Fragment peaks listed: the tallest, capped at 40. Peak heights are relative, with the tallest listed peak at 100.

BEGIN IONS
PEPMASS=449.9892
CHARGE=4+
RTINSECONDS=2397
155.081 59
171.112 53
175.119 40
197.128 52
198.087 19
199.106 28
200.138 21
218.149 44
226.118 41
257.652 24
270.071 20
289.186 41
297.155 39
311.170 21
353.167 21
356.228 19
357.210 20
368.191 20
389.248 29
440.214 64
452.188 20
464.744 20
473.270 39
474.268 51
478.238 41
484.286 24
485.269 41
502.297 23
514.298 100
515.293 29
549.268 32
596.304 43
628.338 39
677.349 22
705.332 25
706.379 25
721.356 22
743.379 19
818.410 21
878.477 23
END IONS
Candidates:
#1 TPGVGEHQLHINPQAAK, probability 45%
#2 TPGVGEHQIHINPQAAK, probability 45%
The I/L forms fit the peaks equally well.
Ions assigned, taking the likeliest candidate: 218.149 y2, 289.186 y3, 514.298 y5, 257.652 y5^2, 628.338 y6, 878.477 y8, 199.106 b2, 200.138 y2-18, 171.112 a2, 297.155 internal PQA, 311.170 internal PGVG, 368.191 internal PQAA, 440.214 internal PGVGE, 452.188 internal GEHQ

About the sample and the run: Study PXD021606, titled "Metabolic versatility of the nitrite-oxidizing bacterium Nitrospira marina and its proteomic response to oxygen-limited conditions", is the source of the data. Organism(s): Nitrospira marina Nb-295. Sample conditions: strain: Nb-295; material: cells. Protease for the digest: trypsin. Instrument for these spectra: Q Exactive.